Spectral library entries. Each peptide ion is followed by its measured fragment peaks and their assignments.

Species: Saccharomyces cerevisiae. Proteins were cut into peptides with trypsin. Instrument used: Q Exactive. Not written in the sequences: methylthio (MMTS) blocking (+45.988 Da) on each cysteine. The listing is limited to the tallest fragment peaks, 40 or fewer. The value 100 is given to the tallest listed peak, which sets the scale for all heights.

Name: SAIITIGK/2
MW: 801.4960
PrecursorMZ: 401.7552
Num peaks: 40
60.045 9 a1
66.457 3
69.070 3
70.066 19
72.081 26
74.060 4 imm. T
84.045 10
84.081 17 imm. K-NH3
86.097 100 imm. L/I
87.055 3
101.071 7
102.055 4
110.071 4
120.081 13
129.102 17 y1-H2O
130.086 4 y1-NH3
131.081 24 a2
136.075 42
147.112 13 y1
157.133 4
159.076 11 b2
159.091 3
159.112 3
169.072 3
170.059 9
175.118 41
186.123 3 y2-H2O
187.143 10 int. IT-CO
199.179 12 int. II-CO
204.133 15 y2
215.138 5 int. IT
227.173 3 int. II
249.158 4
260.197 3
304.160 3
317.217 10 y3
418.262 11 y4
493.218 3
531.346 10 y5
644.427 9 y6
Confidence: 99%

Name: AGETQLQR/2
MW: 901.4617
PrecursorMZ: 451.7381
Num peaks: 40
70.066 48
72.081 40
84.045 27 imm. E-H2O
84.081 71
86.097 46 imm. L/I
88.040 7
101.071 32 a2
102.055 77 imm. E
110.071 57
129.065 50 b2
129.102 100
130.086 7
136.075 19
147.112 24
175.118 62 y1
187.070 14
197.127 7
213.086 17
215.138 18
226.117 7
230.113 8 a3
244.165 51
258.107 9 b3
280.143 8
288.201 7
303.177 22 y2
323.134 8
416.259 48 y3
476.224 8
517.259 17
527.290 8 y4-NH3
544.317 36 y4
547.261 19
559.280 8
588.295 14
645.363 63 y5
648.326 9
659.385 7
673.385 17
774.408 8 y6
Confidence: 99%